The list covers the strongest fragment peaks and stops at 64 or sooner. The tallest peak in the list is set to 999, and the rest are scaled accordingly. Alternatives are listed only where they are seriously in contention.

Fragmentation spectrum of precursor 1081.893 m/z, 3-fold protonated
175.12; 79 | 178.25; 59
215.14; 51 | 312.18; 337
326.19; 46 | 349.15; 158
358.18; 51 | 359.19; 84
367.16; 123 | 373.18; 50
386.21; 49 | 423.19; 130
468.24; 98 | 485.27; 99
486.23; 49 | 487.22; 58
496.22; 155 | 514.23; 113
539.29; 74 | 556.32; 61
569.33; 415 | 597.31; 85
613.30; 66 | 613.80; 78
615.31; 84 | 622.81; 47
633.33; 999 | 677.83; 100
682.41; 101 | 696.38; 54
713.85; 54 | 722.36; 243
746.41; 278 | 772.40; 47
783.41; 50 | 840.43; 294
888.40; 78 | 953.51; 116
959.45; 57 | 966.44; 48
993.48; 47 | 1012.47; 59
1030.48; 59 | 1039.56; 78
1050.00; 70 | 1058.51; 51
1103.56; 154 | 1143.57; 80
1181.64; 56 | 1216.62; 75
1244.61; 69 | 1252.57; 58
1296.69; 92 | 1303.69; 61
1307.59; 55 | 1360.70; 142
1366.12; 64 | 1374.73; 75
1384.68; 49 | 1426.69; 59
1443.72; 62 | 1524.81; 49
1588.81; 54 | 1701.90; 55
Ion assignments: 215.14: b2; 358.18: internal PLM[+15.9949]; 359.19: y3-CH4SO; 373.18: internal DLGS; 386.21: b4; 423.19: y3; 485.27: b5; 487.22: internal PLM[+15.9949]E; 539.29: b6-NH3; 556.32: b6; 569.33: y5-CH4SO; 615.31: y5-H2O; 633.33: y5; 682.41: y6-CH4SO; 696.38: b8-H2O; 746.41: y6; 1012.47: b11-H2O; 1030.48: b11; 1039.56: y9-CH4SO; 1103.56: y9; 1143.57: b12; 1216.62: a13; 1244.61: b13; 1303.69: y11; 1360.70: y12; 1426.69: b15-NH3; 1443.72: b15; 1588.81: y14; 1701.90: y15
Interpretation: TLGNVATGNDSLTQAVIDLGSLDEILPLM[+15.9949]EK [very strong, 99%]
Mods: oxidation on M29
Elemental formula: C139H235N35O51S
Explained intensity: 53%
Bonds covered: 16 of 30
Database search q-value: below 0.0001
Protein match: Importin subunit alpha-2 (ima-2, P91276)
Species: Caenorhabditis elegans
Order not fixed by the main ion series: T1-L2, G3-N4, T7-S11, Q14-A15, D18-L19, S21-L22, D23-I25, P27-L28, M29-K31

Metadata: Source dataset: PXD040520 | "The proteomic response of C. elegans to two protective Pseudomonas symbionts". This sample is of Caenorhabditis elegans origin. Sample details: material: whole body; genotype: wild type; treatment: Pseudomonas lurida MYb11; time: 12 h post L4 (young adult); medium: peptone-free medium plates. Protease for the digest: trypsin. Recorded with HCD fragmentation (instrument: Orbitrap Fusion Lumos).